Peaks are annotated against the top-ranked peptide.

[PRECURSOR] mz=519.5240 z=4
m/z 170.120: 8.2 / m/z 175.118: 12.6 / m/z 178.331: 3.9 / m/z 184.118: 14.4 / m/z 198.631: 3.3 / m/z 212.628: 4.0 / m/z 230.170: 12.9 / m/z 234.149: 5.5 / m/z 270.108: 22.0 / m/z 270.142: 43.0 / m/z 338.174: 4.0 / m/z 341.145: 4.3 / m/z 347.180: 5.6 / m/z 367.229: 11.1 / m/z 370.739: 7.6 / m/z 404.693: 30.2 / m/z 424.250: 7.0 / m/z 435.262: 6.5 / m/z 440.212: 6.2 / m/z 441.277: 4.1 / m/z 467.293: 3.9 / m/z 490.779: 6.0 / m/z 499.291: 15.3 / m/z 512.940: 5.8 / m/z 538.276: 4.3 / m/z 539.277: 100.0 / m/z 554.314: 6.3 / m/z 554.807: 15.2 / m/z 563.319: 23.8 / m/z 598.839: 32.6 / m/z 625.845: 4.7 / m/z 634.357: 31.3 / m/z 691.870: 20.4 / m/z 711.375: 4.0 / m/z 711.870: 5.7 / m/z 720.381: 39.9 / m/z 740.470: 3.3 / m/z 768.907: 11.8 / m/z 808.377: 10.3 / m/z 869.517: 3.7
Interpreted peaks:
y1	175.118
y4	740.470
y4 2+	370.739
y5	869.517
y5 2+	435.262
y6 2+	499.291
y7 2+	563.319
y8 2+	598.839
y9 2+	634.357
y10 2+	691.870
y11 2+	720.381
y12 2+	768.907
y12 3+	512.940
b1	367.229
b1 2+	184.118
b2	424.250
b2 2+	212.628
b3	539.277
b3 2+	270.142
b5 2+	347.180
b6	808.377
b6 2+	404.693
b7 2+	440.212
y6-NH3 2+	490.779
y7-H2O 2+	554.314
y7-NH3 2+	554.807
y9-NH3 2+	625.845
y11-H2O 2+	711.375
y11-NH3 2+	711.870
b5-H2O 2+	338.174
internal GDP	270.108
internal PGDA	341.145
tag ion	230.170
Matches:
1) (+229.16)-HGDPGDAAQQEAK(+229.16)HR: secure, 99%
Modifications: a TMT 6/10/11-plex tag on the N-terminus and a TMT 6/10/11-plex tag on K13; Elemental formula: C81[13C]8H141N27[15N]2O28; Monoisotopic mass: 2074.0710 Da; Share of listed intensity explained: 94%; Bonds covered: 12 of 14; Protein: Programmed cell death protein 5 (PDCD5, O14737); Protein positions: 21-35; Observed mass: 2074.067 Da; Stretches of unproven order: A12-H14

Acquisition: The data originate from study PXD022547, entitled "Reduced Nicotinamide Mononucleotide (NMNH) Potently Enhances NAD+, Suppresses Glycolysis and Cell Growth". The origin of the sample is Homo sapiens. Sample details: material: cultured cells. Cleaved with trypsin. The fragmentation method was HCD, and the measurements were made on Orbitrap Fusion Lumos.